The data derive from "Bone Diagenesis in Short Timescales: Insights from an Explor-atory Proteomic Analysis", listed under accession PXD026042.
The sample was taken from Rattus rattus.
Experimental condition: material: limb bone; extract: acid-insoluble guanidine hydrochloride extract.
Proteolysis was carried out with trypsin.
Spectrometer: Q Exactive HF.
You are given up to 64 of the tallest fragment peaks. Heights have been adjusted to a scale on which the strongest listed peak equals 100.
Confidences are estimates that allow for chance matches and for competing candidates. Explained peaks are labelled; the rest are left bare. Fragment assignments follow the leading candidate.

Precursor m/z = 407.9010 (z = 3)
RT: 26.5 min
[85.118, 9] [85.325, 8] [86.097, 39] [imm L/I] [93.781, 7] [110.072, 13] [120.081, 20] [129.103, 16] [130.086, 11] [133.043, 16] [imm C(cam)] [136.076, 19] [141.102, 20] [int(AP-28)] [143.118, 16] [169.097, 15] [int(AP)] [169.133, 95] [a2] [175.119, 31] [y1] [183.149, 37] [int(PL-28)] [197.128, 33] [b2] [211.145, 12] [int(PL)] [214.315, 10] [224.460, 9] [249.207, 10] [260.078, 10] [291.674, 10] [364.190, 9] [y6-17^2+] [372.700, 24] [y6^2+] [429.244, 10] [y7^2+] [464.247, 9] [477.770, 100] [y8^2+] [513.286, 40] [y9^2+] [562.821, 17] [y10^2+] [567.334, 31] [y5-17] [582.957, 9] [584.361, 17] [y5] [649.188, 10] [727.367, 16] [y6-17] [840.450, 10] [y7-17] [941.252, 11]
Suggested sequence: PVAPLC(+57.02)PGRVR (99%)
Intensity explained: 73%
Backbone bonds with an ion: 7 of 10
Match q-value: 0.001
Precursor neutral mass: 1220.681 Da
Specificity: one end was not made by the enzyme
Residues the ladder does not order: P7-V10